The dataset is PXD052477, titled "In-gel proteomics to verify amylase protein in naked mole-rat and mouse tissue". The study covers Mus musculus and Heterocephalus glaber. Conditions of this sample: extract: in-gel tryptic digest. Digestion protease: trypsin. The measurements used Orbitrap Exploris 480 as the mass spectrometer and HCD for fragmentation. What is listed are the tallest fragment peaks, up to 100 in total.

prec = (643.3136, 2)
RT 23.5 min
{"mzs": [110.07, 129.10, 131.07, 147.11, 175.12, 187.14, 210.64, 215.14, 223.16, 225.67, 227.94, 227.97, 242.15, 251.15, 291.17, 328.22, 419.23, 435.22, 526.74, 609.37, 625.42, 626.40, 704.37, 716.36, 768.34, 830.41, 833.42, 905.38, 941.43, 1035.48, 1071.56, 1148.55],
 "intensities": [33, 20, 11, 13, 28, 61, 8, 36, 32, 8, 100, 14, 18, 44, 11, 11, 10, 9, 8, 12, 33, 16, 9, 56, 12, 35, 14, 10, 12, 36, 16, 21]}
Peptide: HLW[+15.9949]EADVQGSK, probability 90%
Mods: oxidation on W3; Molecular formula: C56H84N16O19; Error: +2.2 ppm; Explained intensity: 36%; Cleavages seen: 9 of 10; Residues whose order the peaks leave open: A5-D6
Matched peaks:
* 147.11 = y1
* 291.17 = y3
* 419.23 = y4
* 704.37 = y7
* 833.42 = y8
* 1035.48 = y9
* 1148.55 = y10
* 251.15 = b2
* 768.34 = b6
* 526.74 = b9^2+
* 129.10 = y1-18
* 435.22 = b3-18
* 223.16 = a2
* 110.07 = immonium H